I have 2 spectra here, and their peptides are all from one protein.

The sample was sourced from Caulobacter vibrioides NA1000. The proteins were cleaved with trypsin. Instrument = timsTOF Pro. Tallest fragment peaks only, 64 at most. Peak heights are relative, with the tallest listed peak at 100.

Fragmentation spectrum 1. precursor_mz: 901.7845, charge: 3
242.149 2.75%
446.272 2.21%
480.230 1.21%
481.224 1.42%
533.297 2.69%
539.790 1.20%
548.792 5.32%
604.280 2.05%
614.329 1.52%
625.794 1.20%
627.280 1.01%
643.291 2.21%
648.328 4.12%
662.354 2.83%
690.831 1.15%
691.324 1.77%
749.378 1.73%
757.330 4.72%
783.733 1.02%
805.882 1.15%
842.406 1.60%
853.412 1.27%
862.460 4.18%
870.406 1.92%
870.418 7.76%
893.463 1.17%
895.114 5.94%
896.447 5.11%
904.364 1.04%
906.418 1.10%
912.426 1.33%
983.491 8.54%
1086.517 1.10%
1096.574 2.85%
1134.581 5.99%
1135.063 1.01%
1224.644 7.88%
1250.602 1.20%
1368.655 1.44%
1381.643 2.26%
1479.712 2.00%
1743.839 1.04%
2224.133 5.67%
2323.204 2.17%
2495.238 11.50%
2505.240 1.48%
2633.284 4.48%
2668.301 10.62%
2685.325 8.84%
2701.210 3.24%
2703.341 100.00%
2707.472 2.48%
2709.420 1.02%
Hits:
1) AHGDVYNILLQVMDNGTLTDSNGKK	0.99
Fragment ions: 446.272: y4, 533.297: y5, 539.790: b10-H2O^2, 548.792: b10^2, 643.291: b6, 648.328: y6, 662.354: b12^2, 690.831: y13^2, 749.378: y7, 757.330: b7, 842.406: b15^2, 862.460: y8, 870.406: b8, 912.426: b17-H2O^2, 983.491: b9, 1096.574: b10, 1134.581: y11, 1224.644: b11, 1479.712: y14, 2224.133: y20, 2323.204: y21, 2495.238: y23, 2703.341: precursor

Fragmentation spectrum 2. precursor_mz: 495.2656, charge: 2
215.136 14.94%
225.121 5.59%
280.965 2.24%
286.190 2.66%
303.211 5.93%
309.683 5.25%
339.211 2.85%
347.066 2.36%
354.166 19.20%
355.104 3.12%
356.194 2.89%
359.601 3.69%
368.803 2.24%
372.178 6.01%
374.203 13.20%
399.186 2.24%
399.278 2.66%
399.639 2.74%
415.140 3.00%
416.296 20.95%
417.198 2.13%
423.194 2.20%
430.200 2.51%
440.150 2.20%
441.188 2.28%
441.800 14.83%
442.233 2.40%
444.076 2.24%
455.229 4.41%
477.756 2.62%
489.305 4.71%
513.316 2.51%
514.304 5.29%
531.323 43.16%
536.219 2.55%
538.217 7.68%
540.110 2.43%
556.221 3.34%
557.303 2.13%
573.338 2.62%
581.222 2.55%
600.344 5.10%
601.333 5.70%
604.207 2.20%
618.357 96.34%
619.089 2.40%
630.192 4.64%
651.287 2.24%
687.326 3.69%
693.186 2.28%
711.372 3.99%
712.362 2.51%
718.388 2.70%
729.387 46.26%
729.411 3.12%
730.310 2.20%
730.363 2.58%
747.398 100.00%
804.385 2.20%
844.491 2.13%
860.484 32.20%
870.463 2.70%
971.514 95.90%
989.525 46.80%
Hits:
1) ELESDLKR	0.99
Fragment ions: 215.136: a2, 225.121: b2-H2O, 286.190: y2-NH3, 303.211: y2, 309.683: y5^2, 354.166: b3-H2O, 372.178: b3, 374.203: y6^2, 399.278: y3-NH3, 416.296: y3, 513.316: y4-H2O, 514.304: y4-NH3, 531.323: y4, 556.221: b5-H2O, 600.344: y5-H2O, 601.333: y5-NH3, 618.357: y5, 687.326: b6, 729.387: y6-H2O, 730.363: y6-NH3, 747.398: y6, 860.484: y7, 989.525: precursor

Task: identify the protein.
ATP-dependent clp protease ATP-binding subunit ClpA (clpA, A0A0H3C9D6).

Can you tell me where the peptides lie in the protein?
ELESDLKR (463-470), AHGDVYNILLQVMDNGTLTDSNGKK (581-605).

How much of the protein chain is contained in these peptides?
The sequence coverage is 33 of 776 residues, equal to 4%.